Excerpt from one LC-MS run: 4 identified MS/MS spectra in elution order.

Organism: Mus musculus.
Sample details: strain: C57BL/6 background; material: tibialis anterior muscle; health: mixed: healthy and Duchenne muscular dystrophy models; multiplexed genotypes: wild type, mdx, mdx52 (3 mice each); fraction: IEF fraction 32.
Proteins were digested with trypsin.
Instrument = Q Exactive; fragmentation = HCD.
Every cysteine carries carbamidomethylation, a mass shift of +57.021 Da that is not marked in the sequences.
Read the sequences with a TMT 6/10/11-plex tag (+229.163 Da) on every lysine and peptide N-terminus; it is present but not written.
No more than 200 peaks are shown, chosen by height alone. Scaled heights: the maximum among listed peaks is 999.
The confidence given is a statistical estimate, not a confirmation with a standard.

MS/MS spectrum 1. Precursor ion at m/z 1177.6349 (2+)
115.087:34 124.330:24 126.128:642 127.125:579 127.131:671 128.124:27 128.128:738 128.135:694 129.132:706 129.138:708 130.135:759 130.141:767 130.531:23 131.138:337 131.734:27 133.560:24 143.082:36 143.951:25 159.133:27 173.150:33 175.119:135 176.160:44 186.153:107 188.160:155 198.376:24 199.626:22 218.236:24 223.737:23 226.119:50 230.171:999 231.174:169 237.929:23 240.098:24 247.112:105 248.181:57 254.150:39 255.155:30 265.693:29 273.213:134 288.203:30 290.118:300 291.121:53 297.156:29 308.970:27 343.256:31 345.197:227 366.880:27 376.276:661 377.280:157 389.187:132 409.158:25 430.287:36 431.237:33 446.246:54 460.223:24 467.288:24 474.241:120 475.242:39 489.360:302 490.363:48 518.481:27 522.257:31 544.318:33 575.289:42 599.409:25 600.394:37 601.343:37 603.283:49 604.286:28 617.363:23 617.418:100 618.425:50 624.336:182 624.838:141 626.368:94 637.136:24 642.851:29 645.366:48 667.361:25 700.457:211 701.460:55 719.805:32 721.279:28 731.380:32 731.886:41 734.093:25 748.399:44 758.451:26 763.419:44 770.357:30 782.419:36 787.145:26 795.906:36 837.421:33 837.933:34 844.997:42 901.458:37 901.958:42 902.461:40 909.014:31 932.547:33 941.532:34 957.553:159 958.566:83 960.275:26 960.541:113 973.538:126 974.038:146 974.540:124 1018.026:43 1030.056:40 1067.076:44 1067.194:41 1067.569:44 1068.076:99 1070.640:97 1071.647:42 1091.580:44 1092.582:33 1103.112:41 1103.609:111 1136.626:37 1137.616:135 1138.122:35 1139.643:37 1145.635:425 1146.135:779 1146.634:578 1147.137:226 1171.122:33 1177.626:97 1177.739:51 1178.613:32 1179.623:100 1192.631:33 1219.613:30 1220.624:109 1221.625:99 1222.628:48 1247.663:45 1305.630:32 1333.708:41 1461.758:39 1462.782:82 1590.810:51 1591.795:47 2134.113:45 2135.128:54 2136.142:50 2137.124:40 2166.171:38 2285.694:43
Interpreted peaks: 376.276 [y1 +K]; 489.360 [y2 +L]; 617.418 [y3 +Q]; 345.197 [b1 +D]; 474.241 [b2 +E]; 603.283 [b3 +E]; 960.541 [b4 +K]; 1091.580 [b5 +M]; 1220.624 [b6 +E]; 1333.708 [b7 +L]; 667.361 [b7(2+)]; 1461.758 [b8 +Q]; 731.380 [b8(2+)]; 1590.810 [b9 +E]; 795.906 [b9(2+)]; 599.409 [y3-H2O]; 600.394 [y3-NH3]; 700.457 [y4-CH4SO]; 957.553 [y6-CH4SO]; 1070.640 [y7-CH4SO]; 446.246 [a2]; 575.289 [a3]; 932.547 [a4]; 1192.631 [a6]; 1145.635 [precursor-CH4SO(2+)]; 1177.626 [precursor(2+)]; 389.187 [M[+15.9949]QL internal]; 230.171 [cleaved tag]; 126.128 [tag reporter]; 127.125 [tag reporter]; 127.131 [tag reporter]; 128.124 [tag reporter]; 128.128 [tag reporter]; 128.135 [tag reporter]; 129.132 [tag reporter]; 129.138 [tag reporter]; 130.135 [tag reporter]; 130.141 [tag reporter]; 131.138 [tag reporter]; 231.174 [cleaved tag isotope]; 377.280 [y1 isotope]; 475.242 [b2 isotope]; 490.363 [y2 isotope]; 604.286 [b3 isotope]; 618.425 [y3 isotope]; 701.460 [y4-CH4SO isotope]; 731.886 [b8(2+) isotope]; 1071.647 [y7-CH4SO isotope]; 1092.582 [b5 isotope]; 1146.135 [precursor-CH4SO(2+) isotope]; 1146.634 [precursor-CH4SO(2+) 2nd isotope]; 1147.137 [precursor-CH4SO(2+) 3rd isotope]; 1221.625 [b6 isotope]; 1222.628 [b6 2nd isotope]
Call: DEEKMELQEM[+15.9949]QLK (prob. 99%)

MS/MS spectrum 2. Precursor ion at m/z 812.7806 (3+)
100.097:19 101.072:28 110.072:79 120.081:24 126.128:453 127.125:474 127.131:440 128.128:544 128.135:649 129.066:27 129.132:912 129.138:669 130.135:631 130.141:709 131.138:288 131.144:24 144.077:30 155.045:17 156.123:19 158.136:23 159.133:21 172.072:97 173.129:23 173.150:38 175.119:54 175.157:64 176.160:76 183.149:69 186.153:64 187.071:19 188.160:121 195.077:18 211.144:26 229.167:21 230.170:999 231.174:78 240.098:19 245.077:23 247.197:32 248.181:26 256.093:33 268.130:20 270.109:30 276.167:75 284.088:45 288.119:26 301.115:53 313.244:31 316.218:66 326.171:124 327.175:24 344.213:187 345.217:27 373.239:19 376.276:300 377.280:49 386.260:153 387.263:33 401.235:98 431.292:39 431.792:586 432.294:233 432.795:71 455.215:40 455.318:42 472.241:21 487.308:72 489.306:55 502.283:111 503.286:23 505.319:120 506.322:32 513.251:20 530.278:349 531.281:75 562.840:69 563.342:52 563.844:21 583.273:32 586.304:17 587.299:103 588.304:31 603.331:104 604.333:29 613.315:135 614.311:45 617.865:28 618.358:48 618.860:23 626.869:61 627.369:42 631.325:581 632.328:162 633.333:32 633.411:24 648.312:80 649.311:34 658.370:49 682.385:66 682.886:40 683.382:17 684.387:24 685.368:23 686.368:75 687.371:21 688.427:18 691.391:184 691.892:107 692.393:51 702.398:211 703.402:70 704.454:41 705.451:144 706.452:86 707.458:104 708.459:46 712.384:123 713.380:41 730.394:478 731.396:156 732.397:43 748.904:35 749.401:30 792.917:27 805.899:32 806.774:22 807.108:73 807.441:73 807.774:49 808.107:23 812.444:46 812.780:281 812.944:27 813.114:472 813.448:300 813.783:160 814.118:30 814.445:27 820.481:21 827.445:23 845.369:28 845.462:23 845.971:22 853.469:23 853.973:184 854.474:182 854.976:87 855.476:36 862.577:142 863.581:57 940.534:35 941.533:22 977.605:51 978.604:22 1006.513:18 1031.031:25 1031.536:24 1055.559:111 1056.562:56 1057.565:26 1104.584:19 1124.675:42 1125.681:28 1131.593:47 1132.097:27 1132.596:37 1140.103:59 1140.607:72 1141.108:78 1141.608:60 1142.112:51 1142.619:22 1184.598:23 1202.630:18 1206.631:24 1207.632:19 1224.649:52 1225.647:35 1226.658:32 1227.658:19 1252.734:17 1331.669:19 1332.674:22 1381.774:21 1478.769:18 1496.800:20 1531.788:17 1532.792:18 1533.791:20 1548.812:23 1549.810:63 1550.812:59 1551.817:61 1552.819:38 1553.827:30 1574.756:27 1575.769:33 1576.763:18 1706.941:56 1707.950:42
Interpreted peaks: 376.276 [y1 +K]; 505.319 [y2 +E]; 862.577 [y3 +K]; 431.792 [y3(2+)]; 977.605 [y4 +D]; 489.306 [y4(2+)]; 1124.675 [y5 +F]; 562.840 [y5(2+)]; 1252.734 [y6 +Q]; 626.869 [y6(2+)]; 1381.774 [y7 +E]; 691.391 [y7(2+)]; 1496.800 [y8 +D]; 748.904 [y8(2+)]; 1706.941 [y10 +PI]; 853.973 [y10(2+)]; 344.213 [b1 +N]; 401.235 [b2 +G]; 530.278 [b3 +E]; 631.325 [b4 +T]; 730.394 [b5 +V]; 827.445 [b6 +P]; 940.534 [b7 +I]; 1055.559 [b8 +D]; 1184.598 [b9 +E]; 1574.756 [b12 +QFD]; 1031.031 [b14(2+) +KE]; 487.308 [y2-H2O]; 617.865 [y6-H2O(2+)]; 618.358 [y6-NH3(2+)]; 682.385 [y7-H2O(2+)]; 845.462 [y10-NH3(2+)]; 513.251 [b3-NH3]; 613.315 [b4-H2O]; 712.384 [b5-H2O]; 316.218 [a1]; 373.239 [a2]; 502.283 [a3]; 603.331 [a4]; 702.398 [a5]; 806.774 [precursor-H2O(3+)]; 807.108 [precursor-NH3(3+)]; 812.780 [precursor(3+)]; 183.149 [PI-CO internal]; 187.071 [GE internal]; 211.144 [PI internal]; 245.077 [DE internal]; 270.109 [GET-H2O internal]; 288.119 [GET internal]; 326.171 [PID internal]; 455.215 [PIDE internal]; 583.273 [PIDEQ internal]; 749.401 [FDKE internal]; 101.072 [imm Q]; 120.081 [imm F]; 230.170 [cleaved tag]; 126.128 [tag reporter]; 127.125 [tag reporter]; 127.131 [tag reporter]; 128.128 [tag reporter]; 128.135 [tag reporter]; 129.132 [tag reporter]; 129.138 [tag reporter]; 130.135 [tag reporter]; 130.141 [tag reporter]; 131.138 [tag reporter]; 131.144 [tag reporter]; 231.174 [cleaved tag isotope]; 327.175 [PID internal isotope]; 345.217 [b1 isotope]; 377.280 [y1 isotope]; 432.294 [y3(2+) isotope]; 432.795 [y3(2+) 2nd isotope]; 503.286 [a3 isotope]; 506.322 [y2 isotope]; 531.281 [b3 isotope]; 563.342 [y5(2+) isotope]; 563.844 [y5(2+) 2nd isotope]; 604.333 [a4 isotope]; 618.860 [y6-NH3(2+) isotope]; 627.369 [y6(2+) isotope]; 632.328 [b4 isotope]; 633.333 [b4 2nd isotope]; 682.886 [y7-H2O(2+) isotope]; 683.382 [y7-H2O(2+) 2nd isotope]; 691.892 [y7(2+) isotope]; 692.393 [y7(2+) 2nd isotope]; 703.402 [a5 isotope]; 731.396 [b5 isotope]; 732.397 [b5 2nd isotope]; 807.441 [precursor-NH3(3+) isotope]; 807.774 [precursor-NH3(3+) 2nd isotope]; 808.107 [precursor-NH3(3+) 3rd isotope]; 813.114 [precursor(3+) isotope]; 813.448 [precursor(3+) 2nd isotope]; 813.783 [precursor(3+) 3rd isotope]; 845.971 [y10-NH3(2+) isotope]; 854.474 [y10(2+) isotope]; 854.976 [y10(2+) 2nd isotope]; 855.476 [y10(2+) 3rd isotope]; 863.581 [y3 isotope]; 941.533 [b7 isotope]; 978.604 [y4 isotope]; 1031.536 [b14(2+) isotope]; 1056.562 [b8 isotope]; 1057.565 [b8 2nd isotope]; 1125.681 [y5 isotope]; 1575.769 [b12 isotope]; 1576.763 [b12 2nd isotope]; 1707.950 [y10 isotope]
Call: NGETVPIDEQFDKEK (prob. 99%)

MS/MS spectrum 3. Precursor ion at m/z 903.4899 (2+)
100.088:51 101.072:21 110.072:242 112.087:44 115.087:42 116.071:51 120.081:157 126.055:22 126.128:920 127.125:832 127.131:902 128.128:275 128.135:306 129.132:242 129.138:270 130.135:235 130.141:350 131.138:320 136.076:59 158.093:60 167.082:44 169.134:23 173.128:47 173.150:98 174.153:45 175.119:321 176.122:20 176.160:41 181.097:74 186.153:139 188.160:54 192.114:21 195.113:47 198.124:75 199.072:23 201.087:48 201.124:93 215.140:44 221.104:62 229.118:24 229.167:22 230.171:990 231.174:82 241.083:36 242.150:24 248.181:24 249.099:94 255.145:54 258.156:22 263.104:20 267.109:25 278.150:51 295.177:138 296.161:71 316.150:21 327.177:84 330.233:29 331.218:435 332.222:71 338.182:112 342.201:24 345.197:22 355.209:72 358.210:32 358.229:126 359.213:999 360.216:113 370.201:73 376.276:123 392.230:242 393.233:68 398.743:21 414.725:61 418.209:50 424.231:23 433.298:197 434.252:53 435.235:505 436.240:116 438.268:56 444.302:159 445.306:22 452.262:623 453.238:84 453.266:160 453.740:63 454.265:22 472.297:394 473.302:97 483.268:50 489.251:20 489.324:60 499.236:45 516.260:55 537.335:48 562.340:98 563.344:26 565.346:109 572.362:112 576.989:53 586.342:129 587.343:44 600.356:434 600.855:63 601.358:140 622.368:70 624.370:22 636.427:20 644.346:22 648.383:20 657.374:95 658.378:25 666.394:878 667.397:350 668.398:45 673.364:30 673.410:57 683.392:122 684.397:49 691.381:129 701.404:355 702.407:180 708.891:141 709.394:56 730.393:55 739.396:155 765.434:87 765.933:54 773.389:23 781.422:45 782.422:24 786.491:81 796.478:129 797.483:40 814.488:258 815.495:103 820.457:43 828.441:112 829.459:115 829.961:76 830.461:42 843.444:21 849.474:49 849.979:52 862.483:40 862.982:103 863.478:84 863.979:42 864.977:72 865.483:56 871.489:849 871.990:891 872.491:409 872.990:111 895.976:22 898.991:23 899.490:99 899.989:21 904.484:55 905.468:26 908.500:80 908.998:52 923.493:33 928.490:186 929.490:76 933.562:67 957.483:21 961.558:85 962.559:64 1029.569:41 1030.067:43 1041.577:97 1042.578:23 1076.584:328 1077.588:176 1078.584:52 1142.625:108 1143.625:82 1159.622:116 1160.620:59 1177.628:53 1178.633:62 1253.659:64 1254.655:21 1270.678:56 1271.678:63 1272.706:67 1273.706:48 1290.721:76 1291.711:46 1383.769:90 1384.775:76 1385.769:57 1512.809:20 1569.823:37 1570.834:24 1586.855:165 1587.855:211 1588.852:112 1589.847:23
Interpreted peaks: 175.119 [y1 +R]; 516.260 [y4 +PPM[+15.9949]]; 730.393 [y6 +TL]; 359.213 [b1 +E]; 472.297 [b2 +L]; 600.356 [b3 +Q]; 701.404 [b4 +T]; 814.488 [b5 +I]; 961.558 [b6 +F]; 1076.584 [b7 +D]; 1177.628 [b8 +T]; 1290.721 [b9 +L]; 158.093 [y1-NH3]; 258.156 [y2-CH4SO]; 355.209 [y3-CH4SO]; 452.262 [y4-CH4SO]; 499.236 [y4-NH3]; 565.346 [y5-CH4SO]; 666.394 [y6-CH4SO]; 781.422 [y7-CH4SO]; 928.490 [y8-CH4SO]; 1041.577 [y9-CH4SO]; 1142.625 [y10-CH4SO]; 1270.678 [y11-CH4SO]; 1383.769 [y12-CH4SO]; 683.392 [b4-H2O]; 796.478 [b5-H2O]; 1159.622 [b8-H2O]; 1272.706 [b9-H2O]; 331.218 [a1]; 444.302 [a2]; 572.362 [a3]; 673.410 [a4]; 786.491 [a5]; 933.562 [a6]; 871.489 [precursor-CH4SO(2+)]; 101.072 [imm Q]; 112.087 [imm R-NH3]; 120.081 [imm F]; 230.171 [cleaved tag]; 126.128 [tag reporter]; 127.125 [tag reporter]; 127.131 [tag reporter]; 128.128 [tag reporter]; 128.135 [tag reporter]; 129.132 [tag reporter]; 129.138 [tag reporter]; 130.135 [tag reporter]; 130.141 [tag reporter]; 131.138 [tag reporter]; 176.122 [y1 isotope]; 231.174 [cleaved tag isotope]; 332.222 [a1 isotope]; 360.216 [b1 isotope]; 445.306 [a2 isotope]; 453.266 [y4-CH4SO isotope]; 454.265 [y4-CH4SO 2nd isotope]; 473.302 [b2 isotope]; 601.358 [b3 isotope]; 667.397 [y6-CH4SO isotope]; 668.398 [y6-CH4SO 2nd isotope]; 684.397 [b4-H2O isotope]; 702.407 [b4 isotope]; 782.422 [y7-CH4SO isotope]; 797.483 [b5-H2O isotope]; 815.495 [b5 isotope]; 871.990 [precursor-CH4SO(2+) isotope]; 872.491 [precursor-CH4SO(2+) 2nd isotope]; 872.990 [precursor-CH4SO(2+) 3rd isotope]; 929.490 [y8-CH4SO isotope]; 962.559 [b6 isotope]; 1042.578 [y9-CH4SO isotope]; 1077.588 [b7 isotope]; 1078.584 [b7 2nd isotope]; 1143.625 [y10-CH4SO isotope]; 1160.620 [b8-H2O isotope]; 1178.633 [b8 isotope]; 1271.678 [y11-CH4SO isotope]; 1273.706 [b9-H2O isotope]; 1384.775 [y12-CH4SO isotope]; 1385.769 [y12-CH4SO 2nd isotope]
Call: ELQTIFDTLPPM[+15.9949]R (prob. 99%)
Probably mixed in: QIDQEKSELQASLEEAEASLEHEEGK (4+), giving 376.276 [y1]; 433.298 [y2]; 562.340 [y3]; 586.342 [b3]; 691.381 [y4]; 828.441 [y5]; 843.444 [b5]; 957.483 [y6]

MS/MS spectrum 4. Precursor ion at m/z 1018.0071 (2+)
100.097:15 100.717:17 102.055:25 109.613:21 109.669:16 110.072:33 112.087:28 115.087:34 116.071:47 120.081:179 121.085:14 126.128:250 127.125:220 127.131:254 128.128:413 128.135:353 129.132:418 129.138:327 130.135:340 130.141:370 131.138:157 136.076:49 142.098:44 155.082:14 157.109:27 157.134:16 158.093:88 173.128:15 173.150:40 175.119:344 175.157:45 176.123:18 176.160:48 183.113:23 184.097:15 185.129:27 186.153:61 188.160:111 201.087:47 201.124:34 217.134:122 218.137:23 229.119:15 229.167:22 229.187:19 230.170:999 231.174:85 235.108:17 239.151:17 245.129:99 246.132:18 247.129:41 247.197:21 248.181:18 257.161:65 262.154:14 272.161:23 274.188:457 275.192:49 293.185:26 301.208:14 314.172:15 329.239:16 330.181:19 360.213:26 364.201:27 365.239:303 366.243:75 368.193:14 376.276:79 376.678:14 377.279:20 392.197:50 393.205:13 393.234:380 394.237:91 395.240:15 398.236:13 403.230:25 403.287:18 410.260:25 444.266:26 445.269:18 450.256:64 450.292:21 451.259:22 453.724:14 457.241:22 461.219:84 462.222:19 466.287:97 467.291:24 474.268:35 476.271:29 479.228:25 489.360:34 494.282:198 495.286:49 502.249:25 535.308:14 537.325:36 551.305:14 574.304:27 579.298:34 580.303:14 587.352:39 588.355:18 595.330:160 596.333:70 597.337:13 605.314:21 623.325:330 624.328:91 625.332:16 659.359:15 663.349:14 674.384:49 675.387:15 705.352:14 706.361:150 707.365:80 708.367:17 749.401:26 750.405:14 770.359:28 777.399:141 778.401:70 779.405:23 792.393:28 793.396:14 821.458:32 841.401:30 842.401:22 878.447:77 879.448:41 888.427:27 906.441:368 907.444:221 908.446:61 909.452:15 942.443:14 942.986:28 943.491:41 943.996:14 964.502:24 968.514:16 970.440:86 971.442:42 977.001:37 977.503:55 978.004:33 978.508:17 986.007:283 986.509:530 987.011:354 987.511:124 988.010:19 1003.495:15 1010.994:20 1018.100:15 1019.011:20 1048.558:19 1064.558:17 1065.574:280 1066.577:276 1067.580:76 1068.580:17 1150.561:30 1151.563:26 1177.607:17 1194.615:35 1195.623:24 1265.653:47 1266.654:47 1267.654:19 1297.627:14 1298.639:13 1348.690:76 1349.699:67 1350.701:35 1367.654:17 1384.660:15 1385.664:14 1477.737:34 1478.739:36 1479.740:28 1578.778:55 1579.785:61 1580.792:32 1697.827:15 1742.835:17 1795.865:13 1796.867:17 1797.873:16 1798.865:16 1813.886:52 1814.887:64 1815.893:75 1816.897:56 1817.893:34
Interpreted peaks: 175.119 [y1 +R]; 274.188 [y2 +V]; 403.230 [y3 +E]; 474.268 [y4 +A]; 587.352 [y5 +L]; 674.384 [y6 +S]; 821.458 [y7 +F]; 968.514 [y8 +F]; 1065.574 [y9 +P]; 1194.615 [y10 +E]; 1265.653 [y11 +A]; 393.234 [b1 +Y]; 494.282 [b2 +T]; 623.325 [b3 +E]; 770.359 [b4 +M[+15.9949]]; 841.401 [b5 +A]; 970.440 [b6 +E]; 157.109 [y1-H2O]; 158.093 [y1-NH3]; 257.161 [y2-NH3]; 457.241 [y4-NH3]; 1348.690 [y12-CH4SO]; 1477.737 [y13-CH4SO]; 1578.778 [y14-CH4SO]; 476.271 [b2-H2O]; 605.314 [b3-H2O]; 706.361 [b4-CH4SO]; 777.399 [b5-CH4SO]; 906.441 [b6-CH4SO]; 1003.495 [b7-CH4SO]; 1150.561 [b8-CH4SO]; 1297.627 [b9-CH4SO]; 1384.660 [b10-CH4SO]; 1697.827 [b13-CH4SO]; 365.239 [a1]; 466.287 [a2]; 595.330 [a3]; 942.443 [a6]; 986.007 [precursor-CH4SO(2+)]; 157.134 [LA-CO internal]; 173.128 [SL-CO internal]; 183.113 [SL-H2O internal]; 185.129 [LA internal]; 201.087 [AE internal]; 201.124 [SL internal]; 217.134 [PF-CO internal]; 229.119 [EV internal]; 235.108 [FS internal]; 245.129 [PF internal]; 272.161 [SLA internal]; 314.172 [LAE internal]; 392.197 [PFF internal]; 479.228 [PFFS internal]; 663.349 [PFFSLA internal]; 102.055 [imm E]; 112.087 [imm R-NH3]; 120.081 [imm F]; 136.076 [imm Y]; 230.170 [cleaved tag]; 126.128 [tag reporter]; 127.125 [tag reporter]; 127.131 [tag reporter]; 128.128 [tag reporter]; 128.135 [tag reporter]; 129.132 [tag reporter]; 129.138 [tag reporter]; 130.135 [tag reporter]; 130.141 [tag reporter]; 131.138 [tag reporter]; 121.085 [imm F isotope]; 176.123 [y1 isotope]; 218.137 [PF-CO internal isotope]; 231.174 [cleaved tag isotope]; 246.132 [PF internal isotope]; 275.192 [y2 isotope]; 366.243 [a1 isotope]; 393.205 [PFF internal isotope]; 394.237 [b1 isotope]; 395.240 [b1 2nd isotope]; 467.291 [a2 isotope]; 495.286 [b2 isotope]; 588.355 [y5 isotope]; 596.333 [a3 isotope]; 597.337 [a3 2nd isotope]; 624.328 [b3 isotope]; 625.332 [b3 2nd isotope]; 675.387 [y6 isotope]; 707.365 [b4-CH4SO isotope]; 708.367 [b4-CH4SO 2nd isotope]; 778.401 [b5-CH4SO isotope]; 779.405 [b5-CH4SO 2nd isotope]; 842.401 [b5 isotope]; 907.444 [b6-CH4SO isotope]; 908.446 [b6-CH4SO 2nd isotope]; 909.452 [b6-CH4SO 3rd isotope]; 971.442 [b6 isotope]; 986.509 [precursor-CH4SO(2+) isotope]; 987.011 [precursor-CH4SO(2+) 2nd isotope]; 987.511 [precursor-CH4SO(2+) 3rd isotope]; 1066.577 [y9 isotope]; 1067.580 [y9 2nd isotope]; 1068.580 [y9 3rd isotope]; 1151.563 [b8-CH4SO isotope]; 1195.623 [y10 isotope]; 1266.654 [y11 isotope]; 1267.654 [y11 2nd isotope]; 1298.639 [b9-CH4SO isotope]; 1349.699 [y12-CH4SO isotope]; 1350.701 [y12-CH4SO 2nd isotope]; 1385.664 [b10-CH4SO isotope]; 1478.739 [y13-CH4SO isotope]; 1479.740 [y13-CH4SO 2nd isotope]; 1579.785 [y14-CH4SO isotope]; 1580.792 [y14-CH4SO 2nd isotope]
Call: YTEM[+15.9949]AEPFFSLAEVR (prob. 99%)